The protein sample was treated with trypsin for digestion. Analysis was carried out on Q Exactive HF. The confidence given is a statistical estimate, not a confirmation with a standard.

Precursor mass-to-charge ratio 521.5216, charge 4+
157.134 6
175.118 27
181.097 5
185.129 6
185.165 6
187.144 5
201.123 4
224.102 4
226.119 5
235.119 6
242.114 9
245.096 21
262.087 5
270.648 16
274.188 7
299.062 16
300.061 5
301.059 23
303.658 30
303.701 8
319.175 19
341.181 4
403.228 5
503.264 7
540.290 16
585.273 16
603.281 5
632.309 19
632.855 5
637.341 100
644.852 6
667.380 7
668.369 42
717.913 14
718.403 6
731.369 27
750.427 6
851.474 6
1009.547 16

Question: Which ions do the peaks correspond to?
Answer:
ion	m/z
y(1)	175.118
b(2)-17	226.119
int. PH	235.119
int. PM[Oxidation]	245.096
int. NM[Oxidation]	262.087
y(4)^2+	270.648
y(2)	274.188
y(5)^2+	319.175
y(3)	403.228
b(4)	503.264
y(4)	540.290
int. PM[Oxidation]VGTT	603.281
b(5)	632.309
y(5)	637.341
b(6)-64	667.380
b(6)	731.369
y(6)	750.427
y(7)	851.474
y(9)	1009.547

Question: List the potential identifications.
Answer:
  KNM[Oxidation]IEVPM[Oxidation]VGTTIPHEVR [99%]

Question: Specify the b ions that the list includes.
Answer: b4, b5 and b6.

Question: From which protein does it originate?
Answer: Small ribosomal subunit protein uS5 (rpsE, P59125), residues 68 to 85.

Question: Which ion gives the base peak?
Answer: The signal at m/z 637.341 corresponds to y(5), namely the last 5 residues (PHEVR), charge 1+.